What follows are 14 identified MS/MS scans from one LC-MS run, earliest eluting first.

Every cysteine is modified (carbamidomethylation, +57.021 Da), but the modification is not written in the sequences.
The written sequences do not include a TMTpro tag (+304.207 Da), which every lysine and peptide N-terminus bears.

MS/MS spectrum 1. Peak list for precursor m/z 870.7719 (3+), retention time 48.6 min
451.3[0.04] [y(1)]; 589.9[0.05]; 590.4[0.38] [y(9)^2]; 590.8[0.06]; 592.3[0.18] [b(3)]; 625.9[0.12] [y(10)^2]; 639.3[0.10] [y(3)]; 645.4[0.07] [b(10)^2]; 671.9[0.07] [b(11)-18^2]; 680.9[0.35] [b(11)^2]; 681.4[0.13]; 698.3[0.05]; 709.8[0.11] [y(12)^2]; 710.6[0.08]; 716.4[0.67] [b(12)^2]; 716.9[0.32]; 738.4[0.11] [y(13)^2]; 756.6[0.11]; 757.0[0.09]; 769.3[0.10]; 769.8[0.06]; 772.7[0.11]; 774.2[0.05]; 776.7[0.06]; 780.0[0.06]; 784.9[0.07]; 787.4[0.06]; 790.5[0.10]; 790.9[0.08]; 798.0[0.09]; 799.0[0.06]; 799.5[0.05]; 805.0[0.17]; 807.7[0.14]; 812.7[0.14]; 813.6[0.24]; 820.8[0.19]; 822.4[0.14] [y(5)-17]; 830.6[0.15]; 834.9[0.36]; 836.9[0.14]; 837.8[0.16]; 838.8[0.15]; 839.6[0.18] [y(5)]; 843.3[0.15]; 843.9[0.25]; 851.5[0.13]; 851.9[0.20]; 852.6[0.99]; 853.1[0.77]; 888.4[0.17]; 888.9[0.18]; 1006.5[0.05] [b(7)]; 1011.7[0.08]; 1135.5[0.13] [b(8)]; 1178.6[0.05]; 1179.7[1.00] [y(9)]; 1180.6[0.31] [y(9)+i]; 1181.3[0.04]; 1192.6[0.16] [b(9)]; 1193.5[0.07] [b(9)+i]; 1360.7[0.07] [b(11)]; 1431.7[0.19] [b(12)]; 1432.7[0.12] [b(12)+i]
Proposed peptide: SAEPSTEEGPAAPAGDAESTK (99%)
Mods: only the fixed ones; Matched intensity: 41%; Cleavages seen: 10 of 20

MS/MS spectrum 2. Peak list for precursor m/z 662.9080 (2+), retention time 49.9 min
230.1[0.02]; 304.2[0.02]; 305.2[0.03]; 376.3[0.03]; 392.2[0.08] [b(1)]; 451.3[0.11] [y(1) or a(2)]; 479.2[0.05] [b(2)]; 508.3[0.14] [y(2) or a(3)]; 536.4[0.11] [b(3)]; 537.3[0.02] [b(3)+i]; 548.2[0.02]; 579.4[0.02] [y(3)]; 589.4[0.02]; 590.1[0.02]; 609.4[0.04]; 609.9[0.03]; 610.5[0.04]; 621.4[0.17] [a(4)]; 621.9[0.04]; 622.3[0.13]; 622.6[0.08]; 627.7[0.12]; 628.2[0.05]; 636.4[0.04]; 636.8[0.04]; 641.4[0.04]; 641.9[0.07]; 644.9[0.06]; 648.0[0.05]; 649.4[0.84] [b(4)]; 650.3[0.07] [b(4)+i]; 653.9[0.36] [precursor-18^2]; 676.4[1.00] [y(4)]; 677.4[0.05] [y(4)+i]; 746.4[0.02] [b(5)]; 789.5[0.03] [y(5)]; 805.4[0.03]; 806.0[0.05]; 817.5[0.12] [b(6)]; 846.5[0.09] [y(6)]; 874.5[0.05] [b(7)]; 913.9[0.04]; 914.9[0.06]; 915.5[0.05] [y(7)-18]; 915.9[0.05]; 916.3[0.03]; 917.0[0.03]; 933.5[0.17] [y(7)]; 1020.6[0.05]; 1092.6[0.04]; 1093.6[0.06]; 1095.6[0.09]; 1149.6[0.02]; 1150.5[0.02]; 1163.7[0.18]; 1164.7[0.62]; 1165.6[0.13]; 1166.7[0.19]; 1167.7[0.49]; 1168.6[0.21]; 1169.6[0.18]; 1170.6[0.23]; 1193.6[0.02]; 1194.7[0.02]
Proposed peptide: SSGLPAGK (99%)
Mods: only the fixed ones; Matched intensity: 48%; Cleavages seen: 7 of 7

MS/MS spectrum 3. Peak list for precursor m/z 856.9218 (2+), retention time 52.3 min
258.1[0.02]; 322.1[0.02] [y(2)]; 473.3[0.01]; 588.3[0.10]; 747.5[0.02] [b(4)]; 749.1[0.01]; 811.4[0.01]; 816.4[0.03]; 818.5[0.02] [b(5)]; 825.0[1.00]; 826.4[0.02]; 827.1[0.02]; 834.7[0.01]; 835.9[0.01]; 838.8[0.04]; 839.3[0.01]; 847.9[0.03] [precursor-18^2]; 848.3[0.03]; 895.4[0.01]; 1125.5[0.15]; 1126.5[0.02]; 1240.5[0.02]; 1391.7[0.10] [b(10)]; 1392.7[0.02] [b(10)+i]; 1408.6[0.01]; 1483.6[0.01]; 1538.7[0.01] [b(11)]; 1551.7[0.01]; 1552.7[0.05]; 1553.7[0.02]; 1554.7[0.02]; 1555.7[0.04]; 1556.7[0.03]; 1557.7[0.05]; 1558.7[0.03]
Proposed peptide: NQSLAGCLQDM(+15.99)R (90%)
Mods: oxidation on M11; Matched intensity: 11%; Cleavages seen: 4 of 11

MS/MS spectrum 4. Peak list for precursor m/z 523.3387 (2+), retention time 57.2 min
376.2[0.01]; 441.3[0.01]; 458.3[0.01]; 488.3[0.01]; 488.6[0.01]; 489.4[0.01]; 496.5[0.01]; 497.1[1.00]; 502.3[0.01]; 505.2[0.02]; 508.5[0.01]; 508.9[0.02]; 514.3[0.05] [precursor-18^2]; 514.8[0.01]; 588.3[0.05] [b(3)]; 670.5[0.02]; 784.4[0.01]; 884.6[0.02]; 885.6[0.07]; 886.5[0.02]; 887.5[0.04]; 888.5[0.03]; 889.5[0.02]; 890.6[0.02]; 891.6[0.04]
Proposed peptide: ALVPVSR (90%)
Mods: only the fixed ones; Matched intensity: 6%; Cleavages seen: 1 of 6

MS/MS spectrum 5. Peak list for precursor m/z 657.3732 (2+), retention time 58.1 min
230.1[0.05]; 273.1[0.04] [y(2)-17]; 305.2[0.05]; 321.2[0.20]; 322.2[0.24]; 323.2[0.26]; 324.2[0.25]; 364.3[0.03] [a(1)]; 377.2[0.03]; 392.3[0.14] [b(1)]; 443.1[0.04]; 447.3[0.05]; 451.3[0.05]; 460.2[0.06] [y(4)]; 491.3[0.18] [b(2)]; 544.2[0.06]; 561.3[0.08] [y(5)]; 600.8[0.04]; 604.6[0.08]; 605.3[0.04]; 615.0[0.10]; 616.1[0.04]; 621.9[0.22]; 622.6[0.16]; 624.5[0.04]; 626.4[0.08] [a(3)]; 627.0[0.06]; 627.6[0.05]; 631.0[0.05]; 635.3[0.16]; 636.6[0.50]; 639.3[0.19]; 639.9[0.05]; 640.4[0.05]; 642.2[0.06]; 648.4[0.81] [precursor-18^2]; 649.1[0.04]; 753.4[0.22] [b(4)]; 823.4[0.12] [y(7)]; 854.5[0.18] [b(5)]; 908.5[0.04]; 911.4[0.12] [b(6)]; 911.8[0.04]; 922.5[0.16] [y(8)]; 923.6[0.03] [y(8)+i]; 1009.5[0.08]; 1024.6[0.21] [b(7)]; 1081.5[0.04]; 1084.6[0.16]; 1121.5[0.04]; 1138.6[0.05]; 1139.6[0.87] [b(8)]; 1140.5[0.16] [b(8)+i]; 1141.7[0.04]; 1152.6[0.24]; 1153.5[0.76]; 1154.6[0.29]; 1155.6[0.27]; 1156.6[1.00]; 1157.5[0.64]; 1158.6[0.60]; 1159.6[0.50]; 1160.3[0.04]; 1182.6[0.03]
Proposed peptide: SVYVTGIDR (99%)
Mods: only the fixed ones; Matched intensity: 30%; Cleavages seen: 7 of 8

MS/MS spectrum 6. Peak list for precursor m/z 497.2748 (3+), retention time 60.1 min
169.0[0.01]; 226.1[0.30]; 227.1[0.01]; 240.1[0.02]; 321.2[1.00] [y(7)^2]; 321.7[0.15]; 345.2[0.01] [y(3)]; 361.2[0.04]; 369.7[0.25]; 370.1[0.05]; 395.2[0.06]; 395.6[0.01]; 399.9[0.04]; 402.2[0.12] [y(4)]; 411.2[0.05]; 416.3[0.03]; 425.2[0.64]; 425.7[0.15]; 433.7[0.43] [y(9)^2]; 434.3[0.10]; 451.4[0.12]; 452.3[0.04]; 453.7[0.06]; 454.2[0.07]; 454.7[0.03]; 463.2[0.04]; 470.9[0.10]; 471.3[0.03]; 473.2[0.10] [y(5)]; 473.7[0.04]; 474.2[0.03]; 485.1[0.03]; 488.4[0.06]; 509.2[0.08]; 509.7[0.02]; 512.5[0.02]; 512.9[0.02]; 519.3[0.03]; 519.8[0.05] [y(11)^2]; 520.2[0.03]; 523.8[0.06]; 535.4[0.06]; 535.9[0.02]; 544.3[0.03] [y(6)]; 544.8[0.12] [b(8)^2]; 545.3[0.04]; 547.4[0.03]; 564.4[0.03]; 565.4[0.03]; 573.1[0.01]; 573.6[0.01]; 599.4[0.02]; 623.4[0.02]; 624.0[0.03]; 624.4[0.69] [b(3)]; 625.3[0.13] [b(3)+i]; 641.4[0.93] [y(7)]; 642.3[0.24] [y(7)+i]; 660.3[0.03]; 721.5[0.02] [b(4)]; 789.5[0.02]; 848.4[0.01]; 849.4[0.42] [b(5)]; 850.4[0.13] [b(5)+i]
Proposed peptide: FGDPQPAAGLGR (99%)
Mods: only the fixed ones; Matched intensity: 58%; Cleavages seen: 8 of 11

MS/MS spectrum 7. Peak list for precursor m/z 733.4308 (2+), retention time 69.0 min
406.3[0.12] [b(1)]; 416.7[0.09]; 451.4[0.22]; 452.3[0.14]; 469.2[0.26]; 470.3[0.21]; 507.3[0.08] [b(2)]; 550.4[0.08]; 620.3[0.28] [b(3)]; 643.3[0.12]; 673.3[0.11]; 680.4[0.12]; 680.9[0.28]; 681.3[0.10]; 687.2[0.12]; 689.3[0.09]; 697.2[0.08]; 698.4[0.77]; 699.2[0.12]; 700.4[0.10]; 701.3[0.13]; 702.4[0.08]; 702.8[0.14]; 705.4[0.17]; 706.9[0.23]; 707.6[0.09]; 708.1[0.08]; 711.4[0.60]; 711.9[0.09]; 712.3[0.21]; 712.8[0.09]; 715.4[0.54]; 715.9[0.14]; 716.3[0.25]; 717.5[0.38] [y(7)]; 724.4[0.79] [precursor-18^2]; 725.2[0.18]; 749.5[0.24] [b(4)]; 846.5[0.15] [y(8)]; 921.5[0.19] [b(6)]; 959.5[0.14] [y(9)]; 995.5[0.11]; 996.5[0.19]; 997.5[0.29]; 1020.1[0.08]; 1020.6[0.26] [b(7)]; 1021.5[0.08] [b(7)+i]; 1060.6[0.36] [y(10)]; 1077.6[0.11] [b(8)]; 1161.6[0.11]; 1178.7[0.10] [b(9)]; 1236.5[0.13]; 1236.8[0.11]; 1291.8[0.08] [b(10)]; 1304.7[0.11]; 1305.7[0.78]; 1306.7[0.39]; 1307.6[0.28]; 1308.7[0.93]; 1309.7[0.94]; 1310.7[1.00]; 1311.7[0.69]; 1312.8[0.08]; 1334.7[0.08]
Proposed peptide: TTLETAVGTLR (99%)
Mods: only the fixed ones; Matched intensity: 21%; Cleavages seen: 9 of 10

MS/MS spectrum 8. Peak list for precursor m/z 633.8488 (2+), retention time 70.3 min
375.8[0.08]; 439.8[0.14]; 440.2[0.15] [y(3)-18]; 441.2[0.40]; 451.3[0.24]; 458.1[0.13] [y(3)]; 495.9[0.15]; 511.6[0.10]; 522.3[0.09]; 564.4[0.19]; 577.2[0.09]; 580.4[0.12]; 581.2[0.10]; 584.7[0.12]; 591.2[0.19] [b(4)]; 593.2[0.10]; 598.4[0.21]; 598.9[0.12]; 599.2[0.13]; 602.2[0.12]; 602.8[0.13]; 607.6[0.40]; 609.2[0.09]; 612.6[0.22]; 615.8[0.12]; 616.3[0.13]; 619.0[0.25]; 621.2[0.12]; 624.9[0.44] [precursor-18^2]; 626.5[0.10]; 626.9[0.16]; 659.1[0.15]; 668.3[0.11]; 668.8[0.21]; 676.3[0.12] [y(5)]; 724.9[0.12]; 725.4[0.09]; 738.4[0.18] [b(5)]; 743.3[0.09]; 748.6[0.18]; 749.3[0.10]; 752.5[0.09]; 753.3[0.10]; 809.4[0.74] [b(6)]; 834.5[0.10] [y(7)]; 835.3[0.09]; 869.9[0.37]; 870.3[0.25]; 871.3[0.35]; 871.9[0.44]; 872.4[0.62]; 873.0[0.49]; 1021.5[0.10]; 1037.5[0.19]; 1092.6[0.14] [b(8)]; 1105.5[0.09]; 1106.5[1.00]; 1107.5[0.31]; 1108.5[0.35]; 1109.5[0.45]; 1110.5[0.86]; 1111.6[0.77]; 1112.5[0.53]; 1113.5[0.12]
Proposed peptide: GASAFAPWR (90%)
Mods: only the fixed ones; Matched intensity: 15%; Cleavages seen: 5 of 8

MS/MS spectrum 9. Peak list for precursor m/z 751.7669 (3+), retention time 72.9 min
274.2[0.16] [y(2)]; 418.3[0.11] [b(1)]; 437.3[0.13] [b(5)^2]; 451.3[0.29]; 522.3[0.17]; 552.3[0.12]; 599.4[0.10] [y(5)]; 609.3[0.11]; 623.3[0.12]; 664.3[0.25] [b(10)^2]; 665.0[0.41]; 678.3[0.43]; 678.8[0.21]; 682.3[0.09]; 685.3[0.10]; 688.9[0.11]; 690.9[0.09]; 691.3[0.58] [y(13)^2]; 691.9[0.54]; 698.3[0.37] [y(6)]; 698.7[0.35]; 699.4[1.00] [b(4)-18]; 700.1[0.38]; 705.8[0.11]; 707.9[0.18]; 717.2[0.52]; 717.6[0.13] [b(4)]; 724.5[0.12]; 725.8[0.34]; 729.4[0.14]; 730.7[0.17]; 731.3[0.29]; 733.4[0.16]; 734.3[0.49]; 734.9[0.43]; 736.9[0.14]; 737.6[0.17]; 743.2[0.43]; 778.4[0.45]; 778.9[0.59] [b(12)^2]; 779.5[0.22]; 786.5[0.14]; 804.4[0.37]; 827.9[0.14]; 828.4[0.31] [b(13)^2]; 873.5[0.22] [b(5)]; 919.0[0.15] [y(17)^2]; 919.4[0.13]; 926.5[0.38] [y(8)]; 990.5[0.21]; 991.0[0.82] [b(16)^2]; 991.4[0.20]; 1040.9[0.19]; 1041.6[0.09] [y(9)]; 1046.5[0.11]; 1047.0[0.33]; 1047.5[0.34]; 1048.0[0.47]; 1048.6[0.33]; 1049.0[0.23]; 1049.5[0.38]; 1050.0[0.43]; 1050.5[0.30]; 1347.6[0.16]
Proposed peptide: LVTVRPGGQDIDVPVEVR (90%)
Mods: only the fixed ones; Matched intensity: 30%; Cleavages seen: 8 of 17

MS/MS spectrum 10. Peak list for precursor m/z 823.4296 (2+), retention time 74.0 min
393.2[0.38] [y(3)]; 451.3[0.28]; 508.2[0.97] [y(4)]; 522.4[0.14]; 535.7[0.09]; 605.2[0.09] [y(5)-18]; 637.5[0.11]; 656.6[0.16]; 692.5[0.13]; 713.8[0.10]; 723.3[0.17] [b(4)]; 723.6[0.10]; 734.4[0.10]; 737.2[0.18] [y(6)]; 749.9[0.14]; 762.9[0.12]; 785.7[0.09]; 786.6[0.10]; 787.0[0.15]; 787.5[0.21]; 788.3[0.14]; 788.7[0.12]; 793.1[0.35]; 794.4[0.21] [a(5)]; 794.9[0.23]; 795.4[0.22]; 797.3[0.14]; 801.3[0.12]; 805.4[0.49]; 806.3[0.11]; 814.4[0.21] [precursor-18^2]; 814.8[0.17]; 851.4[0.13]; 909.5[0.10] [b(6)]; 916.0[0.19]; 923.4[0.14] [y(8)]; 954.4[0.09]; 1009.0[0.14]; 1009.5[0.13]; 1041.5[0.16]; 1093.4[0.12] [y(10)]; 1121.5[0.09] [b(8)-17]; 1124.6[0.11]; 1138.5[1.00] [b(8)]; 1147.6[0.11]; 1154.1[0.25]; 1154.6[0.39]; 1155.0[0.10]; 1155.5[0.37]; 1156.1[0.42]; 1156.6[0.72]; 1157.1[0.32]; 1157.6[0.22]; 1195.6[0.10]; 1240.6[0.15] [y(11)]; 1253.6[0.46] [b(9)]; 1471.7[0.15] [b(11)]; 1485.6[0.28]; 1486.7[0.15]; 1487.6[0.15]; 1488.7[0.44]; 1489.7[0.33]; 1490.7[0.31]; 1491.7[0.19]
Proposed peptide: TFGIVSNDDAFR (99%)
Mods: only the fixed ones; Matched intensity: 31%; Cleavages seen: 7 of 11

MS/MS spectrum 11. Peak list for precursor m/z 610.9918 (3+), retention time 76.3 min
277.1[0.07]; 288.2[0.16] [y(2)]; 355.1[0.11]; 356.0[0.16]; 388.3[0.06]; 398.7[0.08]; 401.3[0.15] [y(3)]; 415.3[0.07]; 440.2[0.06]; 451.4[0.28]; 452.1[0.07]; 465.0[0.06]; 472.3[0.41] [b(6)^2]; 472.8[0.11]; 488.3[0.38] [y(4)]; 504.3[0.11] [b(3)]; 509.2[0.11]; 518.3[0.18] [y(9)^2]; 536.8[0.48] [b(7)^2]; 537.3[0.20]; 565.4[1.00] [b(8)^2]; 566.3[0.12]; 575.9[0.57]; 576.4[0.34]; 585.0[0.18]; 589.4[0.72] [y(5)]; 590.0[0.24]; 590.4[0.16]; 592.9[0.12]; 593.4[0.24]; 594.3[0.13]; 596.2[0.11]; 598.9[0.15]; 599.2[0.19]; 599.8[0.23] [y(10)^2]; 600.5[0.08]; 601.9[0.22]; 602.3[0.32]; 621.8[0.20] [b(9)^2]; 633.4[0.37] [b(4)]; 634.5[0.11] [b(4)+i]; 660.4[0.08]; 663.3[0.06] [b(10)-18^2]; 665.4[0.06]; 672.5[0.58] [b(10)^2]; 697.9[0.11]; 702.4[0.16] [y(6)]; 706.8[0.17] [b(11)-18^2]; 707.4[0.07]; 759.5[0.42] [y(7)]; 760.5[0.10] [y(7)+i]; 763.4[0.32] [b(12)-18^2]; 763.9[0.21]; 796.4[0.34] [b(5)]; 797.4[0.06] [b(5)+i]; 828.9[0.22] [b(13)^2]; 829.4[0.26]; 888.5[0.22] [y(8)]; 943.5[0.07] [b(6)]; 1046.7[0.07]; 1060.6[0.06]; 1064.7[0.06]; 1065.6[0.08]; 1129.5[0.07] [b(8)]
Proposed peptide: AAGEYM(+15.99)EGLTSIIR (99%)
Mods: oxidation on M6; Matched intensity: 56%; Cleavages seen: 11 of 13

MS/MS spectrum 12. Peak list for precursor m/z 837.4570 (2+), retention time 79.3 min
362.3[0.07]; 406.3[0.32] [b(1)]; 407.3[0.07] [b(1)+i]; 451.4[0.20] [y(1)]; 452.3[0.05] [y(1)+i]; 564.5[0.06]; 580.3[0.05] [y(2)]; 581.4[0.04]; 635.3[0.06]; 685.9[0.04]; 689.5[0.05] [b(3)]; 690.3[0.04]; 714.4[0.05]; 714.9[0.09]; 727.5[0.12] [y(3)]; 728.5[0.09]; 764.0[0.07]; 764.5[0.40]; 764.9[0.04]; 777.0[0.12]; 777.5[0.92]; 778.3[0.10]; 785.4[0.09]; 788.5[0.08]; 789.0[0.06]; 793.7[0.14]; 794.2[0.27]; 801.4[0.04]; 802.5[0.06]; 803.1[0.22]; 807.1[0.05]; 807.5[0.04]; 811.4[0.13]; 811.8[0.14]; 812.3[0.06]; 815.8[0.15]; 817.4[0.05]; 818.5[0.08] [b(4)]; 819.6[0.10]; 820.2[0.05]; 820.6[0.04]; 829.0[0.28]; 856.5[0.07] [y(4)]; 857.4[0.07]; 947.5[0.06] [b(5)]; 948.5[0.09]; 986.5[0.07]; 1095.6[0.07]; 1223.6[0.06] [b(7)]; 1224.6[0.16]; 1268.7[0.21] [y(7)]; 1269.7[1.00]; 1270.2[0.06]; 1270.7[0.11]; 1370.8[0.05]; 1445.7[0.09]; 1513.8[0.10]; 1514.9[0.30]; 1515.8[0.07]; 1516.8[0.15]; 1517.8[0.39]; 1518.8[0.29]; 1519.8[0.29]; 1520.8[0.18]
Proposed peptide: TPWEEFEK (90%)
Mods: only the fixed ones; Matched intensity: 15%; Cleavages seen: 6 of 7

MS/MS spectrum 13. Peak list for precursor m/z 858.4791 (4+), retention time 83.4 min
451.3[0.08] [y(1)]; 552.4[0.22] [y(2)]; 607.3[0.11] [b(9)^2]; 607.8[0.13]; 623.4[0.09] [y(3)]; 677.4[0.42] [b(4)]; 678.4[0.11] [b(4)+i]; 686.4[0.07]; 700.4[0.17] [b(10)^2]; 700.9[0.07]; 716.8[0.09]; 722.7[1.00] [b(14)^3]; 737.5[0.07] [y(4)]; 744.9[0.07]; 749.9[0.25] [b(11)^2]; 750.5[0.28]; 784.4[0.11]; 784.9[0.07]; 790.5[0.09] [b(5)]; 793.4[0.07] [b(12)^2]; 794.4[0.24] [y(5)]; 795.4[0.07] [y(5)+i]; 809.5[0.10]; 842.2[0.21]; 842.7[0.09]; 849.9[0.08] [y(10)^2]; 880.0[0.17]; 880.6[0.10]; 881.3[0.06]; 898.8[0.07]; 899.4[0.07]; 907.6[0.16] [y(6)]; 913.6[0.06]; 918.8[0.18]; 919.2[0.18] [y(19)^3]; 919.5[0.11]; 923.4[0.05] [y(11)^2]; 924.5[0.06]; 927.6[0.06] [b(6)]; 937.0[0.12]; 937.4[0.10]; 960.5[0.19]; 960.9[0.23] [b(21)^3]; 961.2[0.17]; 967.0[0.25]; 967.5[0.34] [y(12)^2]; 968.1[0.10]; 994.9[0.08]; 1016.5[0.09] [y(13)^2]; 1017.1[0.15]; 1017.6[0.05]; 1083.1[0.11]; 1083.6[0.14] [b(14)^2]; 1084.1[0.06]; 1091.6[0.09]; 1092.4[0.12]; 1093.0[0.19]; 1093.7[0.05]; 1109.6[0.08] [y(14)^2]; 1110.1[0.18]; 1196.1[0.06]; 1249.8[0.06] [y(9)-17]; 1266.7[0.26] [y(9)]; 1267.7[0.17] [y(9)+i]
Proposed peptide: TVGDIHNGDWVSFKPYVLGNATK (99%)
Mods: only the fixed ones; Matched intensity: 53%; Cleavages seen: 15 of 22

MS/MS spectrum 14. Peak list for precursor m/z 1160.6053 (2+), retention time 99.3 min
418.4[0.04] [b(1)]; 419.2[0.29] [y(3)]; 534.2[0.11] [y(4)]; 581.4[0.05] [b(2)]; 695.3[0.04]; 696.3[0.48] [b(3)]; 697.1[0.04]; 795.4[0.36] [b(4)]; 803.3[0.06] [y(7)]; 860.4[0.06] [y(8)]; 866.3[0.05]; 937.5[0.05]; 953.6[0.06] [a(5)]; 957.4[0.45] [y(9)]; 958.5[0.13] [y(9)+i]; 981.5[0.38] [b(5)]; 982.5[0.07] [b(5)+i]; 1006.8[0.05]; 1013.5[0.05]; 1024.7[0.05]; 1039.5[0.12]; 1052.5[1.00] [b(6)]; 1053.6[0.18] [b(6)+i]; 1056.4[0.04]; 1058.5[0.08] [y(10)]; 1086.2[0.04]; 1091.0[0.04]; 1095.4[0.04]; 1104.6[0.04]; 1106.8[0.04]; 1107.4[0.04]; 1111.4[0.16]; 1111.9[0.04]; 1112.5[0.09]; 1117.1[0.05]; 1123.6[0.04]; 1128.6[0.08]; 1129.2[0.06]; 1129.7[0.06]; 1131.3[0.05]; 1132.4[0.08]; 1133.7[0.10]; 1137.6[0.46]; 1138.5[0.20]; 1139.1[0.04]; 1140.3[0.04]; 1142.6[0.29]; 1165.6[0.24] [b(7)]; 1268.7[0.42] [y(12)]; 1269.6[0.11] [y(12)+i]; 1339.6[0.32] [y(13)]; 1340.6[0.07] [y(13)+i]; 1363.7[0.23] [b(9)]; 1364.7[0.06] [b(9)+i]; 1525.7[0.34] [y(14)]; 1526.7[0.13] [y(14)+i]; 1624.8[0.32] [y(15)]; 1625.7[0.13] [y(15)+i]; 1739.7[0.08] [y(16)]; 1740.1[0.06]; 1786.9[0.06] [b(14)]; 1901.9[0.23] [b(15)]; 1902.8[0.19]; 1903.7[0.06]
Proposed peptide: LYDVWALPTPGGPDDFPR (99%)
Mods: only the fixed ones; Matched intensity: 69%; Cleavages seen: 13 of 17

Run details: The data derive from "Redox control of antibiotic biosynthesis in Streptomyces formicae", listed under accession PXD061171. organism=Streptomyces formicae. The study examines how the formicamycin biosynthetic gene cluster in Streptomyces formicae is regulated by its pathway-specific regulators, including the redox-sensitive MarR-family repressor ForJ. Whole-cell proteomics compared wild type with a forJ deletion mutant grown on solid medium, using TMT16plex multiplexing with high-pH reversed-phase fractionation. Proteins were cut into peptides with trypsin. Acquisition details: instrument Orbitrap Eclipse, fragmentation CID. MS2 resolution: low (0.5 m/z tolerance).